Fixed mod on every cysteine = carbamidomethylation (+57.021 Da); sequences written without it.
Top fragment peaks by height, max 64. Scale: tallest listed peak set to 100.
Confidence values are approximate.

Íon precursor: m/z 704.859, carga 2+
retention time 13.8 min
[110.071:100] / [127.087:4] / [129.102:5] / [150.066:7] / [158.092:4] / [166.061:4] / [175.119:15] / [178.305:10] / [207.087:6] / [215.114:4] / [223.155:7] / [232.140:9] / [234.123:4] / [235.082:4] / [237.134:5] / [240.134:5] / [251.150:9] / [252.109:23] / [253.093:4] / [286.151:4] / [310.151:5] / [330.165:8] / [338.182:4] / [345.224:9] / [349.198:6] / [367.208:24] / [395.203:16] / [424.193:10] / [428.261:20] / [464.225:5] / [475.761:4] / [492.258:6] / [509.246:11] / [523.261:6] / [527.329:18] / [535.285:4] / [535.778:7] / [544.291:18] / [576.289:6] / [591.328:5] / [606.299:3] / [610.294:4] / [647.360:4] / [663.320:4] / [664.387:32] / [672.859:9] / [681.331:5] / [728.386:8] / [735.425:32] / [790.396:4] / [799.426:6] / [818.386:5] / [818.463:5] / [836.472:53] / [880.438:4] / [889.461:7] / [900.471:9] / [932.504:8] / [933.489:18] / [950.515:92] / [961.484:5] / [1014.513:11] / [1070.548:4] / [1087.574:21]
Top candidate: GSLHNTAHVM[Oxidation]LGR - 0.99
PTMs: oxidation on M10 | Chemical formula: C58H97N21O18S | Theoretical neutral mass: 1407.7041 Da | Intensity explained: 75% | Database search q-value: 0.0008 | Observed mass: 1407.703 Da | Peptide ends: one end was not made by the enzyme | Order not fixed by the main ion series: G1-L3
Peak assignments: y1 at 175.119, y2 at 232.140, y3 at 345.224, y4 at 492.258, y5 at 591.328, y6 at 728.386, y7 at 799.426, y8 at 900.471, y9 at 1014.513, y10(2+) at 576.289, b4 at 395.203, b5 at 509.246, b6 at 610.294, b7 at 681.331, b8 at 818.386, y1-17 at 158.092, y2-17 at 215.114, y4-64 at 428.261, y5-64 at 527.329, y6-64 at 664.387, y7-64 at 735.425, y8-64 at 836.472, y9-64 at 950.515, y10-64 at 1087.574, y10-64(2+) at 544.291, b3-18 at 240.134, b7-18 at 663.320, a4 at 367.208, a8 at 790.396, precursor-64(2+) at 672.859, int TAH at 310.151, int SLH at 338.182, int HNTA at 424.193, imm H at 110.071

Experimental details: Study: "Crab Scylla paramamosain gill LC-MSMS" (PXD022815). Material from Scylla paramamosain was analysed. Digestion enzyme: trypsin. MS2 spectra: HCD, acquired on Orbitrap Fusion Lumos.